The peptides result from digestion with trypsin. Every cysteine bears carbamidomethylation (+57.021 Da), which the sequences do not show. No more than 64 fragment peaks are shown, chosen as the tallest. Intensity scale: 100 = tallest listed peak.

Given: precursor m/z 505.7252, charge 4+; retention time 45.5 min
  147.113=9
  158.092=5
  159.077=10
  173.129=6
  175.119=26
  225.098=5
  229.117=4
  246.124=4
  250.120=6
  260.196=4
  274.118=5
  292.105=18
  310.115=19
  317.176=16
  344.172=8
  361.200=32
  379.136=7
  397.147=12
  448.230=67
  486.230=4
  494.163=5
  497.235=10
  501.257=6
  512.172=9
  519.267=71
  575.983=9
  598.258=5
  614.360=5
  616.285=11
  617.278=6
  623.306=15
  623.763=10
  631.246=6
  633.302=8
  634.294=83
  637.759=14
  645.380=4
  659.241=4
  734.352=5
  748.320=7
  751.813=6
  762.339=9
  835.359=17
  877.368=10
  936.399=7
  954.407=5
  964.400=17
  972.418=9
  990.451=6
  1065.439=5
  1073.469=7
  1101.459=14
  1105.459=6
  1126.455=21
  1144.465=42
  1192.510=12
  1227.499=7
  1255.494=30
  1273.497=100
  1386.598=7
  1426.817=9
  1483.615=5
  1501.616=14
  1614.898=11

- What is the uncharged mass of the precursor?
  It is 2018.872 Da, since (m/z − 1.00728) × 4 gives that value.

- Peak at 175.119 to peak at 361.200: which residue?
  The difference is 186.081, which corresponds to tryptophan (W), residue mass 186.079.

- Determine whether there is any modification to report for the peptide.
  Yes, the peptide has deamidation on N5.

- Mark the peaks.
  y1	175.119
y2	361.200
y3	448.230
y4	519.267
y5	634.294
b3	310.115
b4	397.147
b5	512.172
b6	659.241
b10	1144.465
b11	1273.497
b12	1386.598
b13	1501.616
y1-NH3	158.092
y2-NH3	344.172
y4-H2O	501.257
y5-H2O	616.285
b3-H2O	292.105
b4-H2O	379.136
b5-H2O	494.163
b10-H2O	1126.455
b11-H2O	1255.494
b13-H2O	1483.615
a6	631.246
int AS	159.077
int HS	225.098
int LD	229.117
int SW-CO	246.124
int SW	274.118
int VRDD	486.230

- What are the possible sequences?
  GDHSN[Deamidated]FVRDDELDASWR
Conf.: confident, 99%

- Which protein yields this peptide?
  Glucose-6-phosphate 1-dehydrogenase (SMACR_04606, A0A8S8ZYY3), residues 429 to 445.

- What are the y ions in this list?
  y1, y2, y3, y4 and y5.

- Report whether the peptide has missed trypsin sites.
  n = 1; after R8.

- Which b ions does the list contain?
  b3, b4, b5, b6, b10, b11, b12 and b13.